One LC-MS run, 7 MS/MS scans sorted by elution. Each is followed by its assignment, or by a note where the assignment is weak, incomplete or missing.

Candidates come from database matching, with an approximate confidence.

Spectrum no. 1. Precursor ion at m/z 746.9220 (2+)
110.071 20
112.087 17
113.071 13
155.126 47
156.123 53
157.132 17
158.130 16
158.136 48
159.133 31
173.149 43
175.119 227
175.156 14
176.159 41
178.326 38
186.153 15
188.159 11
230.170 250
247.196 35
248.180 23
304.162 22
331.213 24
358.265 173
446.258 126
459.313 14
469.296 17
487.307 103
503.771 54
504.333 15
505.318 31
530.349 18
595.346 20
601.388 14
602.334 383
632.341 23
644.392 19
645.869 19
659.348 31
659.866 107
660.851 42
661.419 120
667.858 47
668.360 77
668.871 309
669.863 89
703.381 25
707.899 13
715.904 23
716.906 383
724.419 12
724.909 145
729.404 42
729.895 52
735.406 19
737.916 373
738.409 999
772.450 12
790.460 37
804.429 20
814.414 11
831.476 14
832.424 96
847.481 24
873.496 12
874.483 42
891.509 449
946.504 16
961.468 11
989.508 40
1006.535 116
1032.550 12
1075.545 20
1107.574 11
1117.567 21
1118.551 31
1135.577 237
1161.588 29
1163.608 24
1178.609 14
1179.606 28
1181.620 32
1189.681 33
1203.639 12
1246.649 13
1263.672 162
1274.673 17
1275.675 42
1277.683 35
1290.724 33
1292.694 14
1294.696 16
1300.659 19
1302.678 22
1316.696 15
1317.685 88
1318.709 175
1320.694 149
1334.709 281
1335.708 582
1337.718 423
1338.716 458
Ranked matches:
#1 (tmt)-KEDTEK(tmt)ER: 0.80
#2 K(tmt)EDTEK(tmt)ER: 0.15
Localization is not certain.
Measured neutral mass: 1491.829 Da
Identified fragments for the leading candidate: 112.09 -> immonium R-17; 175.12 -> y1; 230.17 -> cleaved tag; 304.16 -> y2; 358.27 -> b1; 446.26 -> y5(2+); 459.31 -> a2; 469.30 -> b2-18; 487.31 -> b2; 503.77 -> y6(2+); 595.35 -> b6(2+); 602.33 -> b3; 644.39 -> y3-17; 659.87 -> b7(2+); 661.42 -> y3; 703.38 -> b4; 737.92 -> precursor-18(2+); 738.41 -> precursor-17(2+); 772.45 -> y4-18; 790.46 -> y4; 804.43 -> a5; 814.41 -> b5-18; 832.42 -> b5; 873.50 -> y5-18; 874.48 -> y5-17; 891.51 -> y5; 989.51 -> y6-17; 1006.54 -> y6; 1117.57 -> y7-18; 1118.55 -> y7-17; 1135.58 -> y7; 1189.68 -> b6

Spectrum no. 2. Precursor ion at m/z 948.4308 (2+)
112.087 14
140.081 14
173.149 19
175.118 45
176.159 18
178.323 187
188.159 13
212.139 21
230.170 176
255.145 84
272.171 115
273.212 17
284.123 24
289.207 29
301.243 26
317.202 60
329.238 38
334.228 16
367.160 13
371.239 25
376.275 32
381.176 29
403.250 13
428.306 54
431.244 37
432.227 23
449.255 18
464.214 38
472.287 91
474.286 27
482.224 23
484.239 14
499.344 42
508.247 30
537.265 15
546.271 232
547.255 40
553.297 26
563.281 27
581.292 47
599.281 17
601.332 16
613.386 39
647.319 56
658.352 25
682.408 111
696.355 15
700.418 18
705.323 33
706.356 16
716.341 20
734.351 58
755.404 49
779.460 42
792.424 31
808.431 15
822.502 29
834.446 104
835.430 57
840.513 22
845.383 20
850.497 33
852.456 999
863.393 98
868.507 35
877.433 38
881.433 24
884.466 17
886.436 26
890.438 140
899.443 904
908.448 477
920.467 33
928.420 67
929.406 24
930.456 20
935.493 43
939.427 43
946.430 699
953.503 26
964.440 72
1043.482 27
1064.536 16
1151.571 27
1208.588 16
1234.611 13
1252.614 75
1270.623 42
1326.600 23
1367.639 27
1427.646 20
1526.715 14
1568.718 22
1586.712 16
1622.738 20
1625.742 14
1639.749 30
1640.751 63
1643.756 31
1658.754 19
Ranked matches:
#1 (tmt)-SNDTS(ph)Q(deam)TPPGETVPR: 0.90
Protein's organism: Mus musculus; Measured neutral mass: 1894.847 Da; Residues the ladder does not order: S5-Q6
Identified fragments: 112.09 -> immonium R-17; 175.12 -> y1; 230.17 -> cleaved tag; 255.15 -> y2-17; 272.17 -> y2; 284.12 -> internal PGE; 289.21 -> a1; 317.20 -> b1; 371.24 -> y3; 381.18 -> internal PPGE; 403.25 -> a2; 431.24 -> b2; 472.29 -> y4; 482.22 -> internal PPGET; 484.24 -> internal PGETV; 546.27 -> b3; 581.29 -> internal PPGETV; 601.33 -> y5; 647.32 -> b4; 658.35 -> y6; 716.34 -> b5-98; 755.40 -> y7; 834.45 -> y8-18; 835.43 -> y8-17; 845.38 -> b6-98; 852.46 -> y8; 899.44 -> precursor-98(2+); 935.49 -> y9-18; 939.43 -> precursor-18(2+); 946.43 -> b7-98; 953.50 -> y9; 1043.48 -> b8-98; 1064.54 -> y10-18; 1151.57 -> y11-98; 1252.61 -> y12-98; 1326.60 -> b11-98; 1367.64 -> y13-98; 1427.65 -> b12-98; 1526.72 -> b13-98

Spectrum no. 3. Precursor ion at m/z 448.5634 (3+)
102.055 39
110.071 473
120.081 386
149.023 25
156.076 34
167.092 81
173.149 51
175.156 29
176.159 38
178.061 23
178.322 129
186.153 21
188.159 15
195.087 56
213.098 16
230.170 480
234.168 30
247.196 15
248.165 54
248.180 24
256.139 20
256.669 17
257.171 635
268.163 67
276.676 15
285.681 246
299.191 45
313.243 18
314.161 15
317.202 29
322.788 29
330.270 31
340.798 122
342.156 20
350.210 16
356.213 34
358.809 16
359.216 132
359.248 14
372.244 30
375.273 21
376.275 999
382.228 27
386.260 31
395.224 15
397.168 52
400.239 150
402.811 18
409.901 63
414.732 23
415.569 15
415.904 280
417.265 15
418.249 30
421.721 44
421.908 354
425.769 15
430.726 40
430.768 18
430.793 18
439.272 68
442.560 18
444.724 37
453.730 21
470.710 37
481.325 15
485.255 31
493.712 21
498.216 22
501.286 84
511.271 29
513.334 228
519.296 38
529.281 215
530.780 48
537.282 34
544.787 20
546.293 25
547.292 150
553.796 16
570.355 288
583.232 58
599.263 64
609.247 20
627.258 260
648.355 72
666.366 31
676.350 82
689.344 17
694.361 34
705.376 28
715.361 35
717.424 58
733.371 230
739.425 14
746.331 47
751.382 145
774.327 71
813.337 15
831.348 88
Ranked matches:
#1 (tmt)-S(ph)TEFGHK(tmt): 0.85
#2 (tmt)-ST(ph)EFGHK(tmt): 0.15
Localization is not certain.
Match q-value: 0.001; Protein's organism: Mus musculus; Measured neutral mass: 1342.668 Da; Residues the ladder does not order: none
Identified fragments for the leading candidate: 102.06 -> immonium E; 110.07 -> immonium H; 120.08 -> immonium F; 167.09 -> internal GH-28; 195.09 -> internal GH; 230.17 -> cleaved tag; 257.17 -> y2(2+); 285.68 -> y3(2+); 342.16 -> internal FGH; 359.22 -> y4(2+); 359.25 -> y1-17; 376.28 -> y1; 397.17 -> b1; 400.24 -> b2-98; 414.73 -> y5-18(2+); 415.90 -> precursor-98(3+); 442.56 -> precursor-18(3+); 498.22 -> b2; 513.33 -> y2; 529.28 -> b3-98; 570.36 -> y3; 599.26 -> a3; 609.25 -> b3-18; 627.26 -> b3; 676.35 -> b4-98; 717.42 -> y4; 733.37 -> b5-98; 746.33 -> a4; 774.33 -> b4; 813.34 -> b5-18; 831.35 -> b5

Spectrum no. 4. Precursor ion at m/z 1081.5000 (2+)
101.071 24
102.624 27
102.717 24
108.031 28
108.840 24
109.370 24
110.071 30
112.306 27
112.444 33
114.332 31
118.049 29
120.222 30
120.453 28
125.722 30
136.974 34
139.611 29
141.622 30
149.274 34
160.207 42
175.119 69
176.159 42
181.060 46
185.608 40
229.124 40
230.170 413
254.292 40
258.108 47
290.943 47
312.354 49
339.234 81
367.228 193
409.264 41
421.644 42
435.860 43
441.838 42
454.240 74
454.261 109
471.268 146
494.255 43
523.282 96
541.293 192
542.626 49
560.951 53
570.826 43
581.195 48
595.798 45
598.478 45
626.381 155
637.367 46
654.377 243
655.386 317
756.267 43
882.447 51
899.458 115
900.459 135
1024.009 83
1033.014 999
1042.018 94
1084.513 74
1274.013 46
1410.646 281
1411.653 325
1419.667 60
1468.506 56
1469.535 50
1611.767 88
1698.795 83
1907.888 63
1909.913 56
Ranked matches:
#1 (tmt)-HSSLPTES(ph)DEDIAPAQR: 0.50
#2 (tmt)-HSSLPT(ph)ESDEDIAPAQR: 0.45
Localization is not certain.
Protein's organism: Mus musculus; Measured neutral mass: 2160.985 Da
Identified fragments for the leading candidate: 101.07 -> immonium Q; 110.07 -> immonium H; 175.12 -> y1; 230.17 -> cleaved tag; 339.23 -> a1; 367.23 -> b1; 454.24 -> y4-17; 454.26 -> b2; 471.27 -> y4; 523.28 -> b3-18; 541.29 -> b3; 626.38 -> a4; 654.38 -> b4; 655.39 -> y6; 899.46 -> y8; 1410.65 -> y13-98; 1411.65 -> y13-98 isotope

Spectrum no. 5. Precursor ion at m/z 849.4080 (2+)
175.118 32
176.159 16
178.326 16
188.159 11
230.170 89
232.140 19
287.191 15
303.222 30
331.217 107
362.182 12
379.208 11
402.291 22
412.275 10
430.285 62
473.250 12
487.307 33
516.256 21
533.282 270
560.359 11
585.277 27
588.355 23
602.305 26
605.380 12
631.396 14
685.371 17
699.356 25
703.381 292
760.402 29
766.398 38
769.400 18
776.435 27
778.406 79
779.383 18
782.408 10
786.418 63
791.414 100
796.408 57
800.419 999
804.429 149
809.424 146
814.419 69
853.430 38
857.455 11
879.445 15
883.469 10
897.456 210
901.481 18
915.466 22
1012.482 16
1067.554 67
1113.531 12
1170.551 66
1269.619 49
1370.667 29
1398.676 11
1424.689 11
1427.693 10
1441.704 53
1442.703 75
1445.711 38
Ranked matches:
#1 (tmt)-TVGTN(deam)T(ph)PPSPGFGR: 0.90
Protein's organism: Mus musculus; Measured neutral mass: 1696.801 Da; Residues the ladder does not order: P7-S9, P10-G11
Identified fragments: 175.12 -> y1; 230.17 -> cleaved tag; 232.14 -> y2; 303.22 -> a1; 331.22 -> b1; 362.18 -> y3-17; 379.21 -> y3; 402.29 -> a2; 412.28 -> b2-18; 430.29 -> b2; 487.31 -> b3; 516.26 -> y5-17; 533.28 -> y5; 560.36 -> a4; 588.36 -> b4; 602.31 -> y6-18; 685.37 -> b5-18; 699.36 -> y7-18; 703.38 -> b5; 786.42 -> b6-98; 796.41 -> y8-18; 800.42 -> precursor-98(2+); 814.42 -> y8; 883.47 -> b7-98; 897.46 -> y9-98; 1012.48 -> y10-98; 1067.55 -> b9-98; 1113.53 -> y11-98; 1170.55 -> y12-98; 1269.62 -> y13-98

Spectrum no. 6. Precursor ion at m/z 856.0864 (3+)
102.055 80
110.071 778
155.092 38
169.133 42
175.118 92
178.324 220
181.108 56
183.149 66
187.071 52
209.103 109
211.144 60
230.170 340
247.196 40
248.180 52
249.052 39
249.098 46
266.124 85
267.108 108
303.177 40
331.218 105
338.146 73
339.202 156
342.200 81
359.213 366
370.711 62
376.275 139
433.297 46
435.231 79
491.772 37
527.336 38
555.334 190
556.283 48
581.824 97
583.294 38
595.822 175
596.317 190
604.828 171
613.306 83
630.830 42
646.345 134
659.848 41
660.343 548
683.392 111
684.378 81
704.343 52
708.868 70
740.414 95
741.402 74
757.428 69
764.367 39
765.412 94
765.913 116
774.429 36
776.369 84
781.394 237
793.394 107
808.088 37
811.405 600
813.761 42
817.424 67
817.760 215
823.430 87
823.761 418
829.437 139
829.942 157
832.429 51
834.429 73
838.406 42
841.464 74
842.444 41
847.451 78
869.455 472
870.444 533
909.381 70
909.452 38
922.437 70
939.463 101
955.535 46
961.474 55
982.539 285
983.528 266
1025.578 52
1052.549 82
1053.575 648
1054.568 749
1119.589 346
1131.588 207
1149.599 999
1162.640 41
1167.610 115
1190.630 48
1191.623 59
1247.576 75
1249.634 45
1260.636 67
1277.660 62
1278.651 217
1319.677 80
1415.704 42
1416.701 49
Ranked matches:
#1 (tmt)-EPVQGEIAHQPLQPTGPS(ph)SRE: 0.35
#2 (tmt)-EPVQGEIAHQPLQPT(ph)GPSSRE: 0.25
#3 (tmt)-EPVQGEIAHQPLQPTGPSS(ph)RE: 0.20
Localization is not certain.
Measured neutral mass: 2565.237 Da
Identified fragments for the leading candidate: 102.06 -> immonium E; 110.07 -> immonium H; 230.17 -> cleaved tag; 331.22 -> a1; 339.20 -> internal QPL; 359.21 -> b1; 527.34 -> a3; 555.33 -> b3; 595.82 -> b9(2+); 659.85 -> b10(2+); 683.39 -> b4; 740.41 -> b5; 823.43 -> precursor-98(3+); 841.46 -> a6; 869.46 -> b6; 982.54 -> b7; 1025.58 -> a8; 1053.58 -> b8; 1162.64 -> a9; 1190.63 -> b9; 1191.62 -> b9 isotope; 1278.65 -> y12-98; 1415.70 -> y13-98; 1416.70 -> y13-98 isotope

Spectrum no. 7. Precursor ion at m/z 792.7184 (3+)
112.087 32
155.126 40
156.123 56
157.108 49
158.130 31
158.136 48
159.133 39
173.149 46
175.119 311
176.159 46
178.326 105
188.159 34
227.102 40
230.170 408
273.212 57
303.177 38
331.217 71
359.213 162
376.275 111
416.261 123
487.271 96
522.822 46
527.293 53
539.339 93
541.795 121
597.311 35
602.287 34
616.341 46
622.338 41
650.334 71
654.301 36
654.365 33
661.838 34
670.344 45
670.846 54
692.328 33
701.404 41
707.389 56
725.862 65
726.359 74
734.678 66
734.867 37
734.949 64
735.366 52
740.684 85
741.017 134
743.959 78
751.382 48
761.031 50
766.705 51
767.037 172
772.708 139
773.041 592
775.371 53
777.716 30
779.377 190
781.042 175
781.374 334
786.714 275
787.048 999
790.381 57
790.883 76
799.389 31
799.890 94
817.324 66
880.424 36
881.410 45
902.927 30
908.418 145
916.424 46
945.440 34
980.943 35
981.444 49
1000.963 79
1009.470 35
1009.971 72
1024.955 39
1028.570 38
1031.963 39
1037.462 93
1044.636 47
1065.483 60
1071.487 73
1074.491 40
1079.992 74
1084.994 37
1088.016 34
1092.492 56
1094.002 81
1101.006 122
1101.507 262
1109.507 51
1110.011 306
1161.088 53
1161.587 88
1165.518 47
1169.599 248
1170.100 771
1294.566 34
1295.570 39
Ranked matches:
#1 (tmt)-EQYEEEQEAK(tmt)AELQR, carrying a calcium ion in place of two protons (+37.947 Da) at an undetermined site: 0.90
Measured neutral mass: 2375.133 Da
Identified fragments: 112.09 -> immonium R-17; 157.11 -> y1-18; 175.12 -> y1; 230.17 -> cleaved tag; 303.18 -> y2; 331.22 -> a1; 359.21 -> b1; 416.26 -> y3; 487.27 -> b2; 522.82 -> y7(2+); 527.29 -> y4-18; 597.31 -> y8-18(2+); 616.34 -> y5; 622.34 -> a3; 650.33 -> b3; 661.84 -> y9-17(2+); 670.34 -> y9(2+); 670.85 -> y9(2+) isotope; 725.86 -> y10-18(2+); 726.36 -> y10-17(2+); 734.87 -> y10(2+); 735.37 -> y10(2+) isotope; 751.38 -> a4; 779.38 -> b4; 786.71 -> precursor-18(3+); 787.05 -> precursor-17(3+); 790.38 -> y11-18(2+); 790.88 -> y11-18(2+) isotope; 799.39 -> y11(2+); 880.42 -> a5; 908.42 -> b5; 916.42 -> b11(2+); 945.44 -> y13(2+); 980.94 -> b12(2+); 981.44 -> b12(2+) isotope; 1000.96 -> y14-17(2+); 1009.47 -> y14(2+); 1009.97 -> y14(2+) isotope; 1037.46 -> b6; 1044.64 -> y7; 1101.51 -> b14(2+); 1165.52 -> b7

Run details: The sample under study is from Mus musculus. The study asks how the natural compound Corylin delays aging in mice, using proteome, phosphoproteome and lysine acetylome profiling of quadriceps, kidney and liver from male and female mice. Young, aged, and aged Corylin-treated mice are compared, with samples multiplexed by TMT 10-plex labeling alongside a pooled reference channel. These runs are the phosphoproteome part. The protease here was trypsin. Instrument of acquisition: Orbitrap Fusion Lumos.